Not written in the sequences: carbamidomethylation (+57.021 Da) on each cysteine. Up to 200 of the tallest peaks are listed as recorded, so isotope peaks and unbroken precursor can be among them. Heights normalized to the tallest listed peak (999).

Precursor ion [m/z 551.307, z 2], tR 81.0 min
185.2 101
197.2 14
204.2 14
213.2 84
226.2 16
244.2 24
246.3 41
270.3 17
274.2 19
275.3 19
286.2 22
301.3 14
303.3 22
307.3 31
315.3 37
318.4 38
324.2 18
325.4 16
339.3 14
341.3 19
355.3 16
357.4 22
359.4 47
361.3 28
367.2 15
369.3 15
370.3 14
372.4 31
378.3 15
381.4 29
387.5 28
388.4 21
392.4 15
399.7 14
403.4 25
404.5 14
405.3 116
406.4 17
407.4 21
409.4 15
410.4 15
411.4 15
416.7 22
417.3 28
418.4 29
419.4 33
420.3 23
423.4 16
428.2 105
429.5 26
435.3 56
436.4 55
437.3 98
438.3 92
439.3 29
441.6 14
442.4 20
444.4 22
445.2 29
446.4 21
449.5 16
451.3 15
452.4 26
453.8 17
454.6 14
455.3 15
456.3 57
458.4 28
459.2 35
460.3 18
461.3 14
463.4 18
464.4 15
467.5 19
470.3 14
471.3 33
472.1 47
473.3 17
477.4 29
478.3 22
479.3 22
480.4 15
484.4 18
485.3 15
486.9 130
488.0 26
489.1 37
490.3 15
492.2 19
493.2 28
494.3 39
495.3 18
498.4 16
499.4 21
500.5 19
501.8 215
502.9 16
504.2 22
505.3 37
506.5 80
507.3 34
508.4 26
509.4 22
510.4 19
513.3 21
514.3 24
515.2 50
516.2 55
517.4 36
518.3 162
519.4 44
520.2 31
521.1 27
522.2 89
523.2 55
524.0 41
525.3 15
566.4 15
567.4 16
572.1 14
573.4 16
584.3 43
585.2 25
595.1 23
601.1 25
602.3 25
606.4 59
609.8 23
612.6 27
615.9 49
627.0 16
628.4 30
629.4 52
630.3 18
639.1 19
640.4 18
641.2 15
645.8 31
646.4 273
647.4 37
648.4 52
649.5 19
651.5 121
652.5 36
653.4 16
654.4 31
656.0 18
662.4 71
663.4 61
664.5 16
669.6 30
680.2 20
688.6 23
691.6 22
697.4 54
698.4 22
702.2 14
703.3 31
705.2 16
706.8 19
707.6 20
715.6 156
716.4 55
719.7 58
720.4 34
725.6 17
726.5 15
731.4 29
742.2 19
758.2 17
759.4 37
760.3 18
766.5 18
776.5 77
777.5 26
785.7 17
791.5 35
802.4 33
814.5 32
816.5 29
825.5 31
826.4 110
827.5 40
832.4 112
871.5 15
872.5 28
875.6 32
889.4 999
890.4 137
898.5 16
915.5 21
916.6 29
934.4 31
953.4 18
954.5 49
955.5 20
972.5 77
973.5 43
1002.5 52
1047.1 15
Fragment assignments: y4 = 405.3; y5 = 518.3; y6 = 646.4; y7 = 832.4; y8 = 889.4; y9^2+ = 501.8; b2 = 213.2; b4 = 456.3; b6 = 697.4; y6-18 = 628.4; y6-17 = 629.4; y7-18 = 814.5; y8-17 = 872.5; a2 = 185.2; a4 = 428.2; y4 isotope = 406.4; y5 isotope = 519.4; y6-17 isotope = 630.3; y6 isotope = 647.4; b6 isotope = 698.4; y8 isotope = 890.4
Call: VLGWQLSNGK (very high)
Modifications: none
Share of listed intensity explained: 33%
Measured neutral mass: 1100.599 Da
Residues the ladder does not order: S7-K10

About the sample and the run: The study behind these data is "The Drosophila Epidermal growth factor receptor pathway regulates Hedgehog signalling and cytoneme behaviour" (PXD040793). The biological source of the sample is Drosophila melanogaster. Protease used: trypsin. MS/MS on LTQ Orbitrap Velos, fragmentation by CID. The fragment scans are low resolution (about ±0.5 m/z).